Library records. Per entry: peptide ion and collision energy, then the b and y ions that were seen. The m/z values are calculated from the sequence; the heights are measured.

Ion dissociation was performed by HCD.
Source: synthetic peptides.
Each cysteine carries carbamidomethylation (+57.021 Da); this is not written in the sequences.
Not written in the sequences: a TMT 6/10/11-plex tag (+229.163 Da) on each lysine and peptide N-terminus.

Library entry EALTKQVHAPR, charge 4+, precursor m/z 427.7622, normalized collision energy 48
175.12 [490] = y1
240.64 [120] = y4^2
272.17 [390] = y2
343.21 [360] = y3
359.21 [649] = b1
430.25 [999] = b2
480.27 [320] = y4
501.32 [270] = b5^2
532.83 [10] = y7^2
543.33 [280] = b3
565.35 [80] = b6^2
579.34 [60] = y5
644.38 [70] = b4
707.39 [20] = y6

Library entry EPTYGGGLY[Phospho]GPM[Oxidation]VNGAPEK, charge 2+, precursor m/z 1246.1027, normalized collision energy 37
359.21 [639] = b1
376.28 [380] = y1
456.27 [60] = b2
505.32 [40] = y2
557.31 [130] = b3
602.37 [999] = y3
673.41 [100] = y4
720.38 [120] = b4
730.43 [200] = y5
777.40 [90] = b5
834.42 [60] = b6
844.47 [170] = y6
891.44 [130] = b7
943.54 [60] = y7
1004.53 [120] = b8
1247.55 [60] = b9
1304.58 [40] = b10

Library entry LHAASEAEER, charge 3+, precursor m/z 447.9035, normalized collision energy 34
175.12 [120] = y1
240.66 [999] = b2^2
276.18 [440] = b3^2
304.16 [180] = y2
311.70 [140] = b4^2
343.25 [250] = b1
355.21 [50] = b5^2
419.73 [30] = b6^2
433.20 [40] = y3
455.25 [10] = b7^2
480.31 [320] = b2
504.24 [140] = y4
551.35 [50] = b3
622.39 [20] = b4
633.28 [60] = y5
720.32 [180] = y6
791.35 [90] = y7
862.39 [30] = y8

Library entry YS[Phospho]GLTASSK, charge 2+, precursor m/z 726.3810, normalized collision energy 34
376.28 [539] = y1
393.23 [999] = b1
463.31 [470] = y2
550.34 [689] = y3
560.23 [150] = b2
617.25 [50] = b3
621.38 [609] = y4
722.42 [719] = y5
730.34 [150] = b4
835.51 [150] = y6
892.53 [709] = y7
1059.53 [40] = y8

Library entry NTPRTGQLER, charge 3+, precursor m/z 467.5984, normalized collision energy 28
175.12 [999] = y1
304.16 [40] = y2
344.21 [90] = b1
349.71 [160] = b4^2
352.19 [60] = y6^2
400.23 [20] = b5^2
417.25 [100] = y3
428.75 [40] = b6^2
430.24 [20] = y7^2
445.26 [330] = b2
478.77 [170] = y8^2
492.77 [370] = b7^2
529.29 [80] = y9^2
545.30 [70] = y4
549.32 [300] = b8^2
602.33 [320] = y5
613.84 [889] = b9^2
703.37 [280] = y6

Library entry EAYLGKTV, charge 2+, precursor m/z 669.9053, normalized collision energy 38
219.13 [20] = y2
359.21 [999] = b1
430.25 [789] = b2
560.84 [559] = b6^2
576.39 [180] = y3
593.31 [939] = b3
611.37 [320] = b7^2
633.41 [839] = y4
706.40 [589] = b4
746.50 [460] = y5
763.42 [230] = b5
909.56 [330] = y6
980.60 [470] = y7

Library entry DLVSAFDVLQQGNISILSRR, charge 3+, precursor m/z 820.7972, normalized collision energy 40
175.12 [340] = y1
331.22 [20] = y2
345.20 [270] = b1
366.23 [40] = y6^2
418.25 [30] = y3
458.28 [250] = b2
508.30 [130] = y9^2
531.34 [20] = y4
557.35 [400] = b3
572.33 [20] = y10^2
636.36 [50] = y11^2
644.38 [260] = b4
692.90 [40] = y12^2
715.42 [400] = b5
731.45 [50] = y6
742.44 [290] = y13^2
862.49 [110] = b6
952.52 [70] = y17^2
958.58 [20] = y8
977.51 [999] = b7
1002.06 [40] = y18^2
1015.60 [70] = y9
1058.60 [90] = y19^2
1076.58 [250] = b8
1143.66 [100] = y10
1189.67 [70] = b9
1271.72 [40] = y11

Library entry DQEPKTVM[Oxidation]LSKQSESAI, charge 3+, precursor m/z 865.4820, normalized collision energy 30
203.14 [44] = y2
290.17 [44] = y3
345.20 [793] = b1
473.26 [220] = b2
528.81 [353] = b5^2
579.33 [382] = b6^2
602.30 [999] = b3
628.87 [911] = b7^2
634.30 [44] = y6
702.38 [220] = b8^2
758.93 [162] = b9^2
802.44 [118] = b10^2
991.56 [147] = y7
997.07 [220] = y14^2
1078.59 [206] = y8
1125.62 [59] = y16^2
1191.68 [176] = y9
1338.71 [118] = y10

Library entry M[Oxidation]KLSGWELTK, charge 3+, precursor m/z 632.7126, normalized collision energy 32
367.74 [100] = b2^2
376.28 [533] = y1
377.21 [100] = b1
424.28 [166] = b3^2
467.79 [300] = b4^2
477.32 [932] = y2
496.30 [233] = b5^2
589.34 [300] = b6^2
590.41 [999] = y3
653.87 [766] = b7^2
710.41 [333] = b8^2
719.45 [733] = y4
760.47 [500] = y9^2
905.53 [200] = y5
962.55 [400] = y6
1049.58 [300] = y7
1162.67 [133] = y8
1520.85 [67] = b9